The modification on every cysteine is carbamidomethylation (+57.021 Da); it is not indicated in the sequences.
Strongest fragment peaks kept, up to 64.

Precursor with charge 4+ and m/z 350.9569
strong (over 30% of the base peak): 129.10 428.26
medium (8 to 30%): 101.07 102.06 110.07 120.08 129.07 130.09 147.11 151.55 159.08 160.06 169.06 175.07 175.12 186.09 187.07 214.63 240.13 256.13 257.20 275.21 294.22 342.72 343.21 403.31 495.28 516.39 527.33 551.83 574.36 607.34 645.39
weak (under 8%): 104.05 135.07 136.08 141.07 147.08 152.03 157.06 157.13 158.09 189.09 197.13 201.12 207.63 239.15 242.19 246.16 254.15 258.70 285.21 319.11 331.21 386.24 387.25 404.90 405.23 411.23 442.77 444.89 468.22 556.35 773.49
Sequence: IGQLSEKEIQKK
Confidence: secure, 99%
Modifications: none
Elemental formula: C61H109N17O20
Monoisotopic mass: 1399.8035 Da
Mass error: -3.6 ppm
Matched intensity: 30%
From protein: Nexilin (NEXN, Q0ZGT2)
Residues the ladder does not order: I1-Q3, S5-E6, E8-Q10
Peaks accounted for: 101.07 [immonium Q] | 102.06 [immonium E] | 129.10 [y1-18] | 130.09 [y1-17] | 147.11 [y1] | 257.20 [y2-18] | 275.21 [y2] | 386.24 [y3-17] | 387.25 [y6^2+] | 442.77 [y7-18^2+] | 495.28 [y8^2+] | 551.83 [y9^2+] | 607.34 [y10-17^2+] | 645.39 [y5] | 773.49 [y6]

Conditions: The sample analysed here came from Homo sapiens. Sample conditions: material: cell-derived xenograft tumor; extract: HA-agarose immunoprecipitate, tryptic digest. Digest: trypsin. Tandem mass spectra were obtained on Q Exactive HF by means of HCD fragmentation.